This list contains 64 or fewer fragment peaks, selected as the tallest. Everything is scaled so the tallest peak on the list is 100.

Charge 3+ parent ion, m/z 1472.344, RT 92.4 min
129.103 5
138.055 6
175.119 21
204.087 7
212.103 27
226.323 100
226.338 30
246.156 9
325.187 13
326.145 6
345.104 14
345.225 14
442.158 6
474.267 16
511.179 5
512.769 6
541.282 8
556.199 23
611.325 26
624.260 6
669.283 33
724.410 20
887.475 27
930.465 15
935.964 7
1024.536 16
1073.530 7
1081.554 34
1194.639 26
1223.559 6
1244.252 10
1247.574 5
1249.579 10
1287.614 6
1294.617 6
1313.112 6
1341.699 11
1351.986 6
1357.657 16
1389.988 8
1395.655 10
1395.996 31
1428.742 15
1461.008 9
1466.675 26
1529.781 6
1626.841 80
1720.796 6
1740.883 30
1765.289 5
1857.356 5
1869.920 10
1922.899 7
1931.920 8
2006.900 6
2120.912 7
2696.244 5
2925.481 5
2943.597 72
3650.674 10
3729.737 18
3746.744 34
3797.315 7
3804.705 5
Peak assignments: 175.12 = y1 | 246.16 = y2 | 345.23 = y3 | 474.27 = y4 | 611.33 = y5 | 724.41 = y6 | 887.48 = y7 | 1024.54 = y8 | 512.77 = y8²⁺ | 1081.55 = y9 | 541.28 = y9²⁺ | 1194.64 = y10 | 1341.70 = y11 | 1428.74 = y12 | 1529.78 = y13 | 1626.84 = y14 | 1740.88 = y15 | 1869.92 = y16 | 3746.74 = y32 | 1357.66 = y35³⁺ | 1395.66 = y36³⁺ | 345.10 = b3 | 442.16 = b4 | 556.20 = b5 | 669.28 = b6 | 1294.62 = b11 | 1720.80 = b15 | 3804.71 = b33 | 3729.74 = y32-NH3 | 1466.68 = precursor-NH3³⁺ | 212.10 = int NP | 325.19 = int PNL | 326.15 = int NPN | 1396.00 = y36³⁺ M+1
Best hit: DDNPNLPPFQRPEAEAMC(+57.02)TSFQENPTSFLGHYLHEVAR (0.99)
Monoisotopic mass: 4414.0172 Da | Explained intensity: 62% | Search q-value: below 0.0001 | Protein: Albumin (Alb, P02770) | Protein positions: 131-168 | Taxon: Rattus norvegicus

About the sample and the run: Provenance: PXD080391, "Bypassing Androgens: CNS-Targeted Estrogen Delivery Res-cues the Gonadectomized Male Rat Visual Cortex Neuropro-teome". Sample origin: Rattus norvegicus. Conditions of this sample: strain: Brown Norway; material: visual cortex; treatment: orchiectomy. enzyme=trypsin. These spectra were measured on Orbitrap Exploris 480.